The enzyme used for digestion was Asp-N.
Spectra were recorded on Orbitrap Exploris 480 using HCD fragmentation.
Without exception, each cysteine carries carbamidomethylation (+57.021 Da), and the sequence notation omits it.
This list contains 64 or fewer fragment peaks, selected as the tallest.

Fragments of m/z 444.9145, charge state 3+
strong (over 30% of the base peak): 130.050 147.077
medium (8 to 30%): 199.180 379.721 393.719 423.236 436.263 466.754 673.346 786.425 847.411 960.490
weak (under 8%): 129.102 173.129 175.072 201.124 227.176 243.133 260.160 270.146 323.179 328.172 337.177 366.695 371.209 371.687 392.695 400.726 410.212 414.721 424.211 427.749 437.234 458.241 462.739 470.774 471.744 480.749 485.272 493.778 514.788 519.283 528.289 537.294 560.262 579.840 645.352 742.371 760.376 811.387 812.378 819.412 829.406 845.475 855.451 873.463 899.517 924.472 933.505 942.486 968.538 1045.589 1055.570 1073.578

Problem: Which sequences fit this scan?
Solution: DRCKILISSLQ
Match probability: 99%

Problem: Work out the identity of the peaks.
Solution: y1-NH3 130.050, y1 147.077, IS-CO internal 173.129, SS internal 175.072, IL-CO internal 199.180, IS internal 201.124, IL internal 227.176, y2-NH3 243.133, y2 260.160, b5-H2O²⁺ 328.172, b5²⁺ 337.177, b6²⁺ 393.719, b8²⁺ 493.778, b9-H2O²⁺ 528.289, b9²⁺ 537.294, b4 560.262, a5 645.352, b5 673.346, b6 786.425, b7 899.517, b8-H2O 968.538, a9 1045.589, b9-H2O 1055.570, b9 1073.578

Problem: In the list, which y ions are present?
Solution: y1 and y2.

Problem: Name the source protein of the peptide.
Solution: Cleavage and polyadenylation specificity factor subunit 6 (LOC113500207, A0A7E5W943), residues 574 to 584.

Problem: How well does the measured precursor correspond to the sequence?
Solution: The theoretical value, m/z 444.9150, yields a relative error of -1.1 ppm.